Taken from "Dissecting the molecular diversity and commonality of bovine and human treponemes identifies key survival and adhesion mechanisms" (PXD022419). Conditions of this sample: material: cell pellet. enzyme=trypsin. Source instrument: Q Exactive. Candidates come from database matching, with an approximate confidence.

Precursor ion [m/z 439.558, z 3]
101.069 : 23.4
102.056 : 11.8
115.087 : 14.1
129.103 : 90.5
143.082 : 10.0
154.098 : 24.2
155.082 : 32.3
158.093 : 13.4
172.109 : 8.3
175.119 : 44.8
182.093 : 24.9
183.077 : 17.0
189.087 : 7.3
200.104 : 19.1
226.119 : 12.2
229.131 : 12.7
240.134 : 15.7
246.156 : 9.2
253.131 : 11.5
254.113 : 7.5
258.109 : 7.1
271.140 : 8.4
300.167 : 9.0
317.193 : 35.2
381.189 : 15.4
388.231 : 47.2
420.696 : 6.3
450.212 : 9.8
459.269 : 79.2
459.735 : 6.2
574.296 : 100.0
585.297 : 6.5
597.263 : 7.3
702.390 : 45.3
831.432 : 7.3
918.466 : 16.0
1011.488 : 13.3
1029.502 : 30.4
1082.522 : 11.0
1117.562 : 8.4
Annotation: 175.119 [y1]; 246.156 [y2]; 317.193 [y3]; 388.231 [y4]; 459.269 [y5]; 574.296 [y6]; 702.390 [y7]; 831.432 [y8]; 918.466 [y9]; 459.735 [y9++]; 1117.562 [y11]; 200.104 [b2]; 271.140 [b3]; 158.093 [y1-NH3]; 229.131 [y2-NH3]; 300.167 [y3-NH3]; 1029.502 [y10-NH3]; 182.093 [b2-H2O]; 183.077 [b2-NH3]; 253.131 [b3-H2O]; 254.113 [b3-NH3]; 381.189 [b4-H2O]; 597.263 [b6-H2O]; 420.696 [b8-H2O++]; 172.109 [a2]; 115.087 [int. AA-CO]; 143.082 [int. AA]; 258.109 [int. DAA]; 102.056 [imm E]
Match: QAAQSEKDAAAAR (99%)
Elemental formula: C52H89N19O21; Explained intensity: 72%; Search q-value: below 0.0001; Protein: P83100 family protein (HMPREF9195_00864, A0AA87NV34)